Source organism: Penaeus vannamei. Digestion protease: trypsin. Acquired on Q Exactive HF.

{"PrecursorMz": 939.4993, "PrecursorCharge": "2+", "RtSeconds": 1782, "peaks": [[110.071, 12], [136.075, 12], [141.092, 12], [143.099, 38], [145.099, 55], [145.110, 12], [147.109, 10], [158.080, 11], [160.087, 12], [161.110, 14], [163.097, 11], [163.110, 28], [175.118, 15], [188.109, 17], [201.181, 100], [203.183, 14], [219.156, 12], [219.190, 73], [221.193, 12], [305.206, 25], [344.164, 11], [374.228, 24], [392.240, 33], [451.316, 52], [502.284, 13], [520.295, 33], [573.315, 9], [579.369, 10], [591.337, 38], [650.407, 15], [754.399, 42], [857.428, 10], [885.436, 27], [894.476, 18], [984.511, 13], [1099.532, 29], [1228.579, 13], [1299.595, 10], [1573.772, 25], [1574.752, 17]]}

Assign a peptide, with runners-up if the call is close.
(itraq8)-SQAYMVDEAQK(itraq8) (confidence 99%)

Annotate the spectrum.
136.075 -> Y immonium; 392.240 -> b1; 451.316 -> y1; 502.284 -> b2-H2O; 520.295 -> b2; 573.315 -> b3-H2O; 579.369 -> y2; 591.337 -> b3; 650.407 -> y3; 754.399 -> b4; 885.436 -> b5; 894.476 -> y5; 984.511 -> b6; 1099.532 -> b7; 1228.579 -> b8; 1299.595 -> b9

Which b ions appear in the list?
b1, b2, b3, b4, b5, b6, b7, b8 and b9.

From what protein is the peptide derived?
Heterogeneous nuclear ribonucleoprotein 87F (A0A976YHH5), residues 62 to 72; number of other genes with the same peptide: 1.

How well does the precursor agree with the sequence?
The calculated m/z equals 939.4980; accordingly, the error equals +1.4 ppm.